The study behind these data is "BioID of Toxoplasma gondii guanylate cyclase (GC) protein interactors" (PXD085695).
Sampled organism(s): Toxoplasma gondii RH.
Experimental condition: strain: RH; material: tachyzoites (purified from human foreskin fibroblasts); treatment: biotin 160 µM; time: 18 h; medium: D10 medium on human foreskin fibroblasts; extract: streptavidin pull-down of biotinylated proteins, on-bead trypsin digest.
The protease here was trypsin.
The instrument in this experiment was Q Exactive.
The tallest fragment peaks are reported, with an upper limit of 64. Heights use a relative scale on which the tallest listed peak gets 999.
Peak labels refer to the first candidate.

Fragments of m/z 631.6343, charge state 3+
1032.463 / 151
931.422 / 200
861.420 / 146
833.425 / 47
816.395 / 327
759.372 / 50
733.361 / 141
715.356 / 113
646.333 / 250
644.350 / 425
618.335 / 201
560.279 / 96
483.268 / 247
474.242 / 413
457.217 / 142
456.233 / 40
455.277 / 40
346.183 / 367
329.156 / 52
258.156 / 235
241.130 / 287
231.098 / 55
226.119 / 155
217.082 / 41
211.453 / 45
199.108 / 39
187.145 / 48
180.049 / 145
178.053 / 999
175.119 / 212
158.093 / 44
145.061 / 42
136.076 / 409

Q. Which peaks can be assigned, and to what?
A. 175.119 y(1), 346.183 y(3), 474.242 y(4), 644.350 y(6), 759.372 y(7), 816.395 y(8), 931.422 y(9), 1032.463 y(10), 258.156 b(2), 483.268 b(4), 646.333 b(5), 733.361 b(6), 861.420 b(7), 158.093 y(1)-NH3, 329.156 y(3)-NH3, 456.233 y(4)-H2O, 457.217 y(4)-NH3, 241.130 b(2)-NH3, 715.356 b(6)-H2O, 618.335 a(5), 833.425 a(7), 217.082 internal TD, 226.119 internal PQ, 136.076 Imm-Y

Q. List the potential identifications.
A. TRPQYSQTDGDGLQGNR [very high]